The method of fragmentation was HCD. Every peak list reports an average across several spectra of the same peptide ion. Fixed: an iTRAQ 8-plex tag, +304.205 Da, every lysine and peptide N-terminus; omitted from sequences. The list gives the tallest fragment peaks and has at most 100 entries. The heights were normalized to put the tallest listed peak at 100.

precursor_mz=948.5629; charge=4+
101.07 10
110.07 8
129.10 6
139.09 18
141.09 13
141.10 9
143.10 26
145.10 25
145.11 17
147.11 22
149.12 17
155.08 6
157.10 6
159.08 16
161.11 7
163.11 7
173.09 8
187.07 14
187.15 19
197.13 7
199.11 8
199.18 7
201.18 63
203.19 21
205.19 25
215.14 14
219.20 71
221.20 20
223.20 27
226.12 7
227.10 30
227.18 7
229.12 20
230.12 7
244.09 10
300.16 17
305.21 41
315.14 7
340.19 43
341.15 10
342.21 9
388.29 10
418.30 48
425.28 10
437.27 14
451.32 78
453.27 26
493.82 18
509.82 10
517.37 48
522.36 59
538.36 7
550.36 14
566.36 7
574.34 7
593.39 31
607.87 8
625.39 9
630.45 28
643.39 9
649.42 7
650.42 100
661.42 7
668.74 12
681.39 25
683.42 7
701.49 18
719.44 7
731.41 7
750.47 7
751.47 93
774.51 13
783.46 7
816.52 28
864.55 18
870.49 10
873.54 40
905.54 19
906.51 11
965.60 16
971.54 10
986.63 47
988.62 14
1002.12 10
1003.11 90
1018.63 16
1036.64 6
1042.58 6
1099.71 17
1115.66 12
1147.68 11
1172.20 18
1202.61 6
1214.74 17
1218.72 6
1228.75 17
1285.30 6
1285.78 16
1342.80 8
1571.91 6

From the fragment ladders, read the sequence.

Precursor: m/z 948.5629; charge: 4+; neutral mass: 3790.222 Da.

The y-ion series, read from the C-terminus, with a start of 19.018 (water plus a proton):
y1 451.32: +432.30 = K(+304.21)
y2 522.36: +71.04 = A
y3 593.39: +71.03 = A
y4 650.42: +57.03 = G
y5 751.47: +101.05 = T
y6 864.55: +113.08 = L/I
y7 965.60: +101.05 = T
y8 1036.64: +71.04 = A
Mass difference, last y ion to MH+: 2754.59 = an unresolved gap

From a start of one proton (1.007), the b ions read from the N-terminal end:
b1 418.30: +417.29 = L/I with the terminal +304.21
b2 517.37: +99.07 = V
b3 630.45: +113.08 = L/I
b4 701.49: +71.04 = A
b5 816.52: +115.03 = D
b6 873.54: +57.02 = G
b7 986.63: +113.09 = L/I
b8 1099.71: +113.08 = L/I
b9 1214.74: +115.03 = D
b10 1285.78: +71.04 = A
b? 1571.91: +286.13 = an unresolved gap

Across the two ladders, b 1571.91 to the complement of y 1036.64: 1183.69 = an unresolved gap

These singly charged ions give only part of the sequence: LVLADGLLDA[286.13][1183.69]ATLTGAAK. L is written for L/I.

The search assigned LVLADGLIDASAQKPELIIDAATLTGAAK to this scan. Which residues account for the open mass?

286.13 Da is SAQ, whose residues add up to 286.128.
1183.69 Da is K[iTRAQ8plex]PELIIDA, whose residues add up to 1183.712.
Peptide mass: 3790.222 Da (calculated).

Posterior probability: 99%
Annotated peaks: 451.32 (y1) | 522.36 (y2) | 593.39 (y3) | 650.42 (y4) | 751.47 (y5) | 864.55 (y6) | 965.60 (y7) | 1036.64 (y8) | 418.30 (b1) | 517.37 (b2) | 630.45 (b3) | 701.49 (b4) | 816.52 (b5) | 873.54 (b6) | 986.63 (b7) | 1099.71 (b8) | 1214.74 (b9) | 1285.78 (b10) | 1571.91 (b13) | 1115.66 (b16++) | 1172.20 (b17++) | 1228.75 (b18++) | 1285.30 (b19++) | 1342.80 (b20++) | 1018.63 (y8-H2O) | 509.82 (y8-H2O++) | 145.10 (int AT-CO) | 155.08 (int AT-H2O) | 159.08 (int AS) | 173.09 (int AT) | 187.07 (int AD) | 187.15 (int TL-CO) | 197.13 (int TL-H2O) | 199.11 (int PE-CO) | 199.18 (int LI-CO) | 215.14 (int TL) | 227.10 (int PE) | 227.18 (int LI) | 229.12 (int ID) | 230.12 (int ASA) | 244.09 (int ADG) | 300.16 (int LAD) | 340.19 (int PEL) | 342.21 (int LID) | 453.27 (int PELI) | 566.36 (int PELII) | 681.39 (int PELIID) | 719.44 (int SAQK) | 101.07 (imm Q) | 305.21 (cleaved tag)